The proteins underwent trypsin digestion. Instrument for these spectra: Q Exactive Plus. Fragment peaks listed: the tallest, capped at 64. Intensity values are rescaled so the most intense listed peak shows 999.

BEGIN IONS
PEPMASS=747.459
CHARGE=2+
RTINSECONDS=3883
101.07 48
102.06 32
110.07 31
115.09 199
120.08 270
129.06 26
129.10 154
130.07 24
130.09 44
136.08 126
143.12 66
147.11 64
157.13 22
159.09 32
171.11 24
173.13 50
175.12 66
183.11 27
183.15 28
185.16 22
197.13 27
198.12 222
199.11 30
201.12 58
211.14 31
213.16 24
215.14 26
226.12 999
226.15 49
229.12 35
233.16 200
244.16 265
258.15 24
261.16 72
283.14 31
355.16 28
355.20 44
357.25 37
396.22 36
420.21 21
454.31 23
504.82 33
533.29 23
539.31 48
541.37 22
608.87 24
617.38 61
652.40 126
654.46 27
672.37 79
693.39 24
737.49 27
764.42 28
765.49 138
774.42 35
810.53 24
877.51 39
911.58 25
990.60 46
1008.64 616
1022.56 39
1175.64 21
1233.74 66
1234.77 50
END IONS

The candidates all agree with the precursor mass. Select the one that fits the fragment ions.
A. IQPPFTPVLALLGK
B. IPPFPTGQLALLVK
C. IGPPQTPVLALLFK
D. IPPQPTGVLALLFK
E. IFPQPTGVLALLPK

E fits best.

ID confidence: very strong, 99%
Ions assigned: Imm-Q (101.07) | Imm-F (120.08) | y1-H2O+ (129.10) | y1-NH3+ (130.09) | y1+ (147.11) | y2-H2O+ (226.15) | a2+ (233.16) | y2+ (244.16) | internal TGV (258.15) | b2+ (261.16) | internal PTGV (355.20) | y3+ (357.25) | y10++ (504.82) | y5+ (541.37) | y12-NH3++ (608.87) | y12++ (617.38) | y6+ (654.46) | y8+ (810.53) | y9+ (911.58) | y10+ (1008.64) | y12+ (1233.74)